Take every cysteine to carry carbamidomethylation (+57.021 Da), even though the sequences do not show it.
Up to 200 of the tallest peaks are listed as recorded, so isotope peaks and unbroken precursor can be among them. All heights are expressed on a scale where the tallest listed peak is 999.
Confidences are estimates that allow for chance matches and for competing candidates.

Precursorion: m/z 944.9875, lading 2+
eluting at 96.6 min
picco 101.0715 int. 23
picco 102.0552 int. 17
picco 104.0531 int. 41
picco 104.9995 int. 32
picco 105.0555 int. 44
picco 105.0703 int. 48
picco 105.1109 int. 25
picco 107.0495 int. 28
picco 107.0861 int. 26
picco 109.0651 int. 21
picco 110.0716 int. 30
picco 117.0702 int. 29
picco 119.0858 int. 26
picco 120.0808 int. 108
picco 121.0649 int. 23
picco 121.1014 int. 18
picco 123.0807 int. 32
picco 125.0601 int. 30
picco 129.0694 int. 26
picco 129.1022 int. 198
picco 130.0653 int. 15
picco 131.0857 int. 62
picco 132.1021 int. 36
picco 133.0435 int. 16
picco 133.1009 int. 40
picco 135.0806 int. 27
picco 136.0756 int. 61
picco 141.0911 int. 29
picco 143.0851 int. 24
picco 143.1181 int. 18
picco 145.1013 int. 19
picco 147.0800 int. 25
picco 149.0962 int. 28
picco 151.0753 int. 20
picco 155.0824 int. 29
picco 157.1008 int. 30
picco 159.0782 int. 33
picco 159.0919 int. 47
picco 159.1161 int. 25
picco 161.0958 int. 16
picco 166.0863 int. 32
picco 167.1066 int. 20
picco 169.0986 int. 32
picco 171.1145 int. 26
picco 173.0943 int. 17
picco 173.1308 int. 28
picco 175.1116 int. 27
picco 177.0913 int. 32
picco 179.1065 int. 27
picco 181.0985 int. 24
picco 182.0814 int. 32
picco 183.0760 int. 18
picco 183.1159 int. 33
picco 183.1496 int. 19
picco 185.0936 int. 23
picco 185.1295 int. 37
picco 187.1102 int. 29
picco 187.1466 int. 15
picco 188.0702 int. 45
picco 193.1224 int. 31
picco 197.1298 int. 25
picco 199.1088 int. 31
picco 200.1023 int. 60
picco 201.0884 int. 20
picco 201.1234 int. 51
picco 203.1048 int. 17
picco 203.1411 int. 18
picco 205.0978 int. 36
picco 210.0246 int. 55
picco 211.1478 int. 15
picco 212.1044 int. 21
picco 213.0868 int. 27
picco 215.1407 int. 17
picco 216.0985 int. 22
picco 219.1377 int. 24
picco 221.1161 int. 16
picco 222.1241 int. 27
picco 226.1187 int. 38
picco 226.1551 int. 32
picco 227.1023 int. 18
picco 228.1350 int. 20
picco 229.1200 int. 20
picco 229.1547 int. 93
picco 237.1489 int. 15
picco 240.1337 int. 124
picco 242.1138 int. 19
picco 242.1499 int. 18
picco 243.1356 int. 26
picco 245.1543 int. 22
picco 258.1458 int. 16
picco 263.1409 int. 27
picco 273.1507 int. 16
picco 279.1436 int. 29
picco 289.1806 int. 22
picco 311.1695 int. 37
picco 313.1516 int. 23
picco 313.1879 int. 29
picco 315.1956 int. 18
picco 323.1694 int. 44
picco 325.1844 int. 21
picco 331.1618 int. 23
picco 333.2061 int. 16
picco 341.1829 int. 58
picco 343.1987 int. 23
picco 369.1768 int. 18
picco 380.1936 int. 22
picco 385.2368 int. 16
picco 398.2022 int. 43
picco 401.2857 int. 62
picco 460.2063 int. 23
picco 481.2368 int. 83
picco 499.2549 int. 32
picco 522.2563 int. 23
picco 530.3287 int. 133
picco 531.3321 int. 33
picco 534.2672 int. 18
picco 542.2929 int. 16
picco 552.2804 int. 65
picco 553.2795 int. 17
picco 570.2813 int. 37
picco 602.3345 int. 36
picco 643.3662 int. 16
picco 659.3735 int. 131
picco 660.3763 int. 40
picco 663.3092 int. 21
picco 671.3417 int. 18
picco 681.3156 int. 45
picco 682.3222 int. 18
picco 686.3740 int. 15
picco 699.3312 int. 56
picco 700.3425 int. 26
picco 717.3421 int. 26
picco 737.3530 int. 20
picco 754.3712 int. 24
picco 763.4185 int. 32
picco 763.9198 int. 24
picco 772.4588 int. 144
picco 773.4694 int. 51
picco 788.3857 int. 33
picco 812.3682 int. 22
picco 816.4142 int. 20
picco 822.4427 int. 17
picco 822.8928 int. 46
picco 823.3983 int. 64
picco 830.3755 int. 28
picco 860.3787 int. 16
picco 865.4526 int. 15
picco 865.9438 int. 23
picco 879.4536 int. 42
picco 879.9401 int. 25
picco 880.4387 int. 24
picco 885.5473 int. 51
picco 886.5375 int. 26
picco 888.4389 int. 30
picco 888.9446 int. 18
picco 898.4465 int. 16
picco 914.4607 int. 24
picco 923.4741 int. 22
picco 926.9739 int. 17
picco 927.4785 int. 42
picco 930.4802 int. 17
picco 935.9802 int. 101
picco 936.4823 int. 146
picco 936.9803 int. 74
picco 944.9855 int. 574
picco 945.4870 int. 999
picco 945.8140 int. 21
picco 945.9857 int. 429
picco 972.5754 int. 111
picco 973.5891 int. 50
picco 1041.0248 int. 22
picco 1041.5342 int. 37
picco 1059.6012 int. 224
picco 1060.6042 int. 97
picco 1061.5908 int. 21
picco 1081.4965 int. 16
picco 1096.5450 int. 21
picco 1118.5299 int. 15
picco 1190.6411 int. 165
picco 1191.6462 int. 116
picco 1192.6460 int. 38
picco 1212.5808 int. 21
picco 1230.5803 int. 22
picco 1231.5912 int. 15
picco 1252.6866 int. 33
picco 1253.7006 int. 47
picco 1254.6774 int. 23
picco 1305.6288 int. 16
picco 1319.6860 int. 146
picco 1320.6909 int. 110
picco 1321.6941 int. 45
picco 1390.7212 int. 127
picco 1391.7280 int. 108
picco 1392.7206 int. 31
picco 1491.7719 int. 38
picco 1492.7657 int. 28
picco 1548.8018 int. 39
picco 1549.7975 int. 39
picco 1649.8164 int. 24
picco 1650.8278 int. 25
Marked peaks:
mz,ion
101.0715,immonium Q
102.0552,immonium E
104.0531,immonium M
132.1021,y1
159.0782,int(TG)
183.0760,int(AE-H2O)
201.0884,int(AE)
201.1234,int(SI)
215.1407,int(LE-CO)
222.1241,b2-H2O
240.1337,b2
243.1356,int(LE)
313.1879,a3
323.1694,b3-H2O
331.1618,int(TGTA)
341.1829,b3
380.1936,b4-H2O
398.2022,b4
401.2857,y3
481.2368,b5-H2O
499.2549,b5
530.3287,y4
531.3321,y4 iso1
542.2929,a6
552.2804,b6-H2O
553.2795,b6-H2O iso1
570.2813,b6
659.3735,y5
660.3763,y5 iso1
681.3156,b7-H2O
682.3222,b7-H2O iso1
699.3312,b7
772.4588,y6
812.3682,b8-H2O
816.4142,y15-H2O 2+
822.8928,b15 2+
823.3983,b15 2+ iso1
830.3755,b8
879.4536,b16 2+
885.5473,y7
935.9802,precursor-H2O 2+
936.4823,precursor-NH3 2+
936.9803,precursor-NH3 2+ iso1
944.9855,precursor 2+
945.4870,precursor 2+ iso1
945.9857,precursor 2+ iso2
972.5754,y8
1059.6012,y9
1060.6042,y9 iso1
1190.6411,y10
1191.6462,y10 iso1
1192.6460,y10 iso2
1212.5808,b12-H2O
1230.5803,b12
1231.5912,b12 iso1
1319.6860,y11
1320.6909,y11 iso1
1321.6941,y11 iso2
1390.7212,y12
1391.7280,y12 iso1
1392.7206,y12 iso2
1491.7719,y13
1492.7657,y13 iso1
1548.8018,y14
1549.7975,y14 iso1
1649.8164,y15
1650.8278,y15 iso1
Interpretation: (pyro)-QKTGTAEMSSILEERIL (99%)
Monoisotopic mass: 1887.9612 Da
Matched intensity: 60%
Bonds covered: 15 of 16
Source protein: ATP synthase F(1) complex subunit alpha, mitochondrial (ATP5F1A, P25705)
Protein's organism: Homo sapiens
Precursor neutral mass: 1887.960 Da
Residues whose order the peaks leave open: Q1-K2

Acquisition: The sample under study is from Homo sapiens. Sample conditions: material: prefrontal cortex, sarkosyl-insoluble filament extract; clinical group: FTLD-TDP type C; extract: sarkosyl-insoluble, chymotrypsin digest; fraction: 4. Proteins were subjected to digestion with chymotrypsin. Spectra were recorded on Q Exactive Plus using HCD fragmentation.